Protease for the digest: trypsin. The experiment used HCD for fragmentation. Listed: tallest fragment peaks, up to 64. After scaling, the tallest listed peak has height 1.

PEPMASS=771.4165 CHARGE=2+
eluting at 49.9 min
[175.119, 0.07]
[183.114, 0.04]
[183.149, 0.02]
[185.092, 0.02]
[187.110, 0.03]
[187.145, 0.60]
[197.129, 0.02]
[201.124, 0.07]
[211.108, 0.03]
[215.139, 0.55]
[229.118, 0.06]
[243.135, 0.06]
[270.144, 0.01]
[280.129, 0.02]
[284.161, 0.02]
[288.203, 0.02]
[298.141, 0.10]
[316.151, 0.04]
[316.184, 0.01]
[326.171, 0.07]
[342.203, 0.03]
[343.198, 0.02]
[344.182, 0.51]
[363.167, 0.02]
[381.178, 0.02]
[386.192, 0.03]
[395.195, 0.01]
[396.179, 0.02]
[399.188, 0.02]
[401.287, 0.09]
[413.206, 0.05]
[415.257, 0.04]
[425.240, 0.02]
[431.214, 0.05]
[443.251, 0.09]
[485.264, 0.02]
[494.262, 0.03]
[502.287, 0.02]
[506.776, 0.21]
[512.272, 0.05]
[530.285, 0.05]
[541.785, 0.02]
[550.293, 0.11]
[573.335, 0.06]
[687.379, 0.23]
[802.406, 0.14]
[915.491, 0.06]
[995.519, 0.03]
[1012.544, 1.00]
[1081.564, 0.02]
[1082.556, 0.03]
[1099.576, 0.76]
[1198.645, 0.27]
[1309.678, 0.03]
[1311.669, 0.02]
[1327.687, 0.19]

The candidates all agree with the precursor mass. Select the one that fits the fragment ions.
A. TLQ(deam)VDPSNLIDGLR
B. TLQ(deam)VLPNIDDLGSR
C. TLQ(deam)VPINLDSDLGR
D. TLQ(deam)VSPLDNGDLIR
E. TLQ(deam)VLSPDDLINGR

D

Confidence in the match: confident
Ion assignments: {"1012.54": "y9", "1099.58": "y10", "187.15": "a2", "215.14": "b2", "344.18": "b3", "1198.65": "y11", "687.38": "y6", "506.78": "y9 2+", "1327.69": "y12", "802.41": "y7", "550.29": "y10 2+", "298.14": "Q(deam)VS-H2O internal", "401.29": "y3", "443.25": "b4", "175.12": "y1", "201.12": "Q(deam)V-CO internal", "326.17": "b3-H2O", "915.49": "y8", "243.14": "LQ(deam) internal", "573.34": "y5", "229.12": "Q(deam)V internal", "530.29": "b5", "512.27": "b5-H2O", "413.21": "Q(deam)VSP internal", "316.15": "Q(deam)VS internal", "415.26": "a4", "1082.56": "y10-NH3", "342.20": "LQ(deam)V internal", "1309.68": "y12-H2O", "187.11": "VS internal", "995.52": "y9-NH3", "284.16": "VSP internal", "288.20": "y2", "1081.56": "y10-H2O", "425.24": "b4-H2O", "502.29": "a5", "197.13": "b2-H2O", "185.09": "SP internal", "316.18": "a3"}